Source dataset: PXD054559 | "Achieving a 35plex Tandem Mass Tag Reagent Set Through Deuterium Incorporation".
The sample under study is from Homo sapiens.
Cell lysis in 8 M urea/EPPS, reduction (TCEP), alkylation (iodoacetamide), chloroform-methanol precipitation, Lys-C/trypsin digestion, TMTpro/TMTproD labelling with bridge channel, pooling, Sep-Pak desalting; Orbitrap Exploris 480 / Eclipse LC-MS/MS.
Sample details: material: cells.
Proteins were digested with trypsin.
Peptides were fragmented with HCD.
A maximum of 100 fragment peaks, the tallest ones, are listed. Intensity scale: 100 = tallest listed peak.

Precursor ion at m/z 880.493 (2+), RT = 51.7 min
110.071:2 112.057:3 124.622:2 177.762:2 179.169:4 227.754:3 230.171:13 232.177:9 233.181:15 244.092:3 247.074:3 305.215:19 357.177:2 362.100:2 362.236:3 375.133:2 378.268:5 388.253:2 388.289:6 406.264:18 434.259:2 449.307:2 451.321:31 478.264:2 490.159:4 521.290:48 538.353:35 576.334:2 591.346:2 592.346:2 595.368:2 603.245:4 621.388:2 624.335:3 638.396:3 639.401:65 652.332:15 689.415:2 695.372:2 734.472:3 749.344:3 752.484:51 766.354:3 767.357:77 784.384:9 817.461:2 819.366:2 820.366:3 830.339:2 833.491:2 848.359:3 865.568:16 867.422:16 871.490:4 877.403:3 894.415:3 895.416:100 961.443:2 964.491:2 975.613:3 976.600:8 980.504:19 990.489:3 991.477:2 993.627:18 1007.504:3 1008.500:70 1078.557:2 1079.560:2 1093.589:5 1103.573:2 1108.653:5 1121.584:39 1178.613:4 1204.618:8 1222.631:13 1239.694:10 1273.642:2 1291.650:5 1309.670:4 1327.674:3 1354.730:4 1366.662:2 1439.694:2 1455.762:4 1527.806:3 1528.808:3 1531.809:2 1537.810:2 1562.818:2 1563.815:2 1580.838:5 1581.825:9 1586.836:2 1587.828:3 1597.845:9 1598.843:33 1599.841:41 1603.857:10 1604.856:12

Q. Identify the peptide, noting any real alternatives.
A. [TMTpro]-TDMDQIITSK[TMTpro]
Assignment confidence: 99%
Other possibilities: none

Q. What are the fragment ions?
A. 895.416 [b5] | 767.357 [b4] | 1008.500 [b6] | 639.401 [y3] | 752.484 [y4] | 521.290 [b2] | 1121.584 [b7] | 538.353 [y2] | 451.321 [y1] | 980.504 [a6] | 305.215 [cleaved tag] | 406.264 [b1] | 993.627 [y6] | 865.568 [y5] | 867.422 [a5] | 652.332 [b3] | 1222.631 [b8] | 1239.694 [y8] | 976.600 [y6-17] | 1204.618 [b8-18] | 1108.653 [y7] | 1291.650 [b9-18] | 378.268 [a1] | 1093.589 [a7] | 871.490 [precursor-18^2+] | 1354.730 [y9] | 490.159 [internal DMDQ] | 1309.670 [b9] | 990.489 [b6-18] | 877.403 [b5-18] | 624.335 [a3] | 975.613 [y6-18] | 734.472 [y4-18] | 749.344 [b4-18] | 244.092 [internal DQ] | 247.074 [internal DM] | 1103.573 [b7-18] | 375.133 [internal MDQ] | 621.388 [y3-18] | 357.177 [internal DQI] | 991.477 [b6-17] | 362.100 [internal DMD]